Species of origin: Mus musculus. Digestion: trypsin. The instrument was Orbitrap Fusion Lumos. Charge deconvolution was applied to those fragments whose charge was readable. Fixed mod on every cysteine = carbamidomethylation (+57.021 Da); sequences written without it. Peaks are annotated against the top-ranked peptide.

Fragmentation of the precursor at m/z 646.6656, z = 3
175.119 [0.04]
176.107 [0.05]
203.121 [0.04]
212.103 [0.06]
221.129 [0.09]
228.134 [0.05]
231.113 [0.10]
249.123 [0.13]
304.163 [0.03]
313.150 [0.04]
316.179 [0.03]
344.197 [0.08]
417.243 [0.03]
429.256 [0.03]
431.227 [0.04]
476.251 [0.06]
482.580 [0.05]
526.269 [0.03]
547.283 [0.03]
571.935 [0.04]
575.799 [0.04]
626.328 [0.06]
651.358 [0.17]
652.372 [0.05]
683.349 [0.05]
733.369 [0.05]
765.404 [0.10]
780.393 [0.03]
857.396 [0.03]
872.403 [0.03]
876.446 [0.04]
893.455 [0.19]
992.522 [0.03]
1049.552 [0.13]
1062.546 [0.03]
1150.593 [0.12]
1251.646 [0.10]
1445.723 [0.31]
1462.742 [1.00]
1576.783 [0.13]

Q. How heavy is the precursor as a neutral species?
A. 1936.975 Da, where the mass equals 3 times (m/z − 1.00728).

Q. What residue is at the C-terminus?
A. Arginine, i.e. R.

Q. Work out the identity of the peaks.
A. {"y1": 175.119, "y2": 304.163, "y3": 417.243, "y5": 651.358, "y6": 765.404, "y7": 893.455, "y8": 992.522, "y9": 1049.552, "y10": 1150.593, "y10++": 575.799, "y11": 1251.646, "y11++": 626.328, "y12++": 683.349, "y13": 1462.742, "y14": 1576.783, "y14+++": 526.269, "b2": 249.123, "b4": 476.251, "y13-NH3": 1445.723, "b2-H2O": 231.113, "b3-H2O": 344.197, "a2": 221.129, "internal-NP": 212.103, "internal-LN": 228.134, "internal-PNT": 313.150}

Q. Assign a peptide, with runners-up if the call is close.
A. FTLNPNTTGVQNPHIER
Confidence: confident